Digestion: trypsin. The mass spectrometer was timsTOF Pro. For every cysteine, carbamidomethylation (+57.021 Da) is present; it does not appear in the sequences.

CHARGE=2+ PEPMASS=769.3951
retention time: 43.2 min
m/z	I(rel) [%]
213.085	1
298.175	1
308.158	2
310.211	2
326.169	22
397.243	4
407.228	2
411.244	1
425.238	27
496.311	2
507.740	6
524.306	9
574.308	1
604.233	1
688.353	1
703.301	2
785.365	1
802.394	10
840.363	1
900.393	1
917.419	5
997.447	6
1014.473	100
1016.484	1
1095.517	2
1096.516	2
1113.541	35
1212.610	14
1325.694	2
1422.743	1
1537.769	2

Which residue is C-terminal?
That is arginine (R).

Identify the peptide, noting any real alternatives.
DPIVVPDNNYVHR, 0.99

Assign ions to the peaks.
y8 1014.473; y9 1113.541; b4 425.238; b3 326.169; y10 1212.610; y6 802.394; b5 524.306; y8++ 507.740; y8-NH3 997.447; y7 917.419; a4 397.243; y11 1325.694; a5 496.311; b3-H2O 308.158; PIV internal 310.211; y9-NH3 1096.516; precursor 1537.769; PDNNYV internal 703.301; b4-H2O 407.228; a3 298.175; y5 688.353; y7-NH3 900.393; PDNNY internal 604.233; y12 1422.743; y6-NH3 785.365; y3 411.244; y4 574.308; b2 213.085

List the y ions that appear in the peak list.
y3, y4, y5, y6, y7, y8, y9, y10, y11 and y12.

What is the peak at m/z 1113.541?
m/z 1113.541 = y9; the last 9 residues (VPDNNYVHR), charge 1+.